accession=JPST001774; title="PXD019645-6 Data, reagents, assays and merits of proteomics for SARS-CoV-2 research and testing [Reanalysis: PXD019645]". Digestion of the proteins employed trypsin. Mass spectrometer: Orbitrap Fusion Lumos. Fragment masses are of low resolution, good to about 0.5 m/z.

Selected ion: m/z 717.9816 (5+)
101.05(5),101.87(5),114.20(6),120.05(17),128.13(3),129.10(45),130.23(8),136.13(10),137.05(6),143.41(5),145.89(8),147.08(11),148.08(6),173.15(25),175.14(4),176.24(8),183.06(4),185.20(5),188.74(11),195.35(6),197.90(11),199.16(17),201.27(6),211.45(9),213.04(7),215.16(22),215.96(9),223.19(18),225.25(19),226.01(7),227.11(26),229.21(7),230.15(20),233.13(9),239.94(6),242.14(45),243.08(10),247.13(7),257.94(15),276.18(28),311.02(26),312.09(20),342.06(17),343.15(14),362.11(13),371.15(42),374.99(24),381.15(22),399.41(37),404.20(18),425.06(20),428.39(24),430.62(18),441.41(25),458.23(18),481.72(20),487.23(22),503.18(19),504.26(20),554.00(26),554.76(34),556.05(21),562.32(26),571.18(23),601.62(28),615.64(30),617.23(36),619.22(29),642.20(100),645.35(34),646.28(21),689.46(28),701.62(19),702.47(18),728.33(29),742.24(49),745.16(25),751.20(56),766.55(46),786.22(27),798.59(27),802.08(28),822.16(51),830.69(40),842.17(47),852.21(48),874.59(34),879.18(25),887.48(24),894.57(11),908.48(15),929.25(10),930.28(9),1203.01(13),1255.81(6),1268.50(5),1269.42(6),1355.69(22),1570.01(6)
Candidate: RLESNKPAGDVDMSLSLLQEISSLQEKLEVTR
Reliability: 99%
Modified residues: none
Chemical formula: C152H261N43O54S
Calculated mass: 3584.8720 Da
Error: -0.1 ppm
Explained intensity: 34%
Bonds covered: 11 of 31
Stretches of unproven order: R1-E3, S4-K6, P7-D12, M13-S14, L15-L18, Q19-I21, S22-Q25, E26-K27, E29-V30
Marked peaks: 175.14 = y1 +R, 276.18 = y2 +T, 504.26 = y4 +EV, 617.23 = y5 +L, 874.59 = y7 +EK, 645.35 = y11 2+, 830.69 = y14 2+ +QEI, 399.41 = b3 +RLE, 728.33 = b6 +SNK, 642.20 = b12 2+, 751.20 = b14 2+ +MS, 487.23 = y4-NH3, 381.15 = b3-H2O, 842.17 = b16-H2O 2+, 129.10 = a1, 242.14 = a2, 371.15 = a3, 766.55 = b21 3+ or y13 2+